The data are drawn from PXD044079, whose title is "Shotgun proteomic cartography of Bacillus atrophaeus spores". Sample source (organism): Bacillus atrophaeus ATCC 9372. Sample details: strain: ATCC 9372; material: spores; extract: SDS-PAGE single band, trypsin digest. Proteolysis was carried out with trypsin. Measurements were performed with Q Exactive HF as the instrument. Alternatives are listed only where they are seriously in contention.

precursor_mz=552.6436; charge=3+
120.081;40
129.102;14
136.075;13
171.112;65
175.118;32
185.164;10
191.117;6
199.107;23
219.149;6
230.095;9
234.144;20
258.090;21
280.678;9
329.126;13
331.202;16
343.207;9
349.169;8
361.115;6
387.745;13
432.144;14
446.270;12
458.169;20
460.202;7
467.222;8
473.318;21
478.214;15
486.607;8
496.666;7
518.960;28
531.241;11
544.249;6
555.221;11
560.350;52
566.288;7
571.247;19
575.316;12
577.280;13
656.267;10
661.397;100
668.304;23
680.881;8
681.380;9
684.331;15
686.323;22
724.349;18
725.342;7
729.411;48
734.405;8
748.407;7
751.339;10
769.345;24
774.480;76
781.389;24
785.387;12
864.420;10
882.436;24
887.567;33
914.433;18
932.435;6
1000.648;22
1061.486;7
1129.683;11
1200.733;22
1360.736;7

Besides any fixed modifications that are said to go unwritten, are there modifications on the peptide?
Yes, namely carbamidomethylation on C4.

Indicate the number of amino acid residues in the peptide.
15 amino acid residues.

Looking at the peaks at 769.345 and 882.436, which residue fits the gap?
With a residue mass of 113.084, leucine or isoleucine (L/I) matches the gap of 113.091.

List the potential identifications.
TPPC[+57.0215]AELIITSGIKR (confidence 0.99)

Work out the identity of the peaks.
175.118 y1+, 473.318 y4+, 560.350 y5+, 280.678 y5++, 661.397 y6+, 331.202 y6++, 774.480 y7+, 387.745 y7++, 887.567 y8+, 1000.648 y9+, 1129.683 y10+, 1200.733 y11+, 680.881 y12++, 729.411 y13++, 486.607 y13+++, 518.960 y14+++, 199.107 b2+, 656.267 b6+, 769.345 b7+, 882.436 b8+, 751.339 b7-H2O+, 864.420 b8-H2O+, 171.112 a2+, 230.095 internal PC[+57.0215]-CO, 258.090 internal PC[+57.0215], 329.126 internal PC[+57.0215]A, 361.115 internal C[+57.0215]AE, 458.169 internal PC[+57.0215]AE, 555.221 internal PPC[+57.0215]AE, 668.304 internal PPC[+57.0215]AEL, 681.380 y12++ iso1
Likely co-fragmented peptide: EGFVRDVEFVEDSK, charge 3, m/z 552.60; its peaks: 234.144 y2+, 349.169 y3+, 478.214 y4+, 577.280 y5+, 724.349 y6+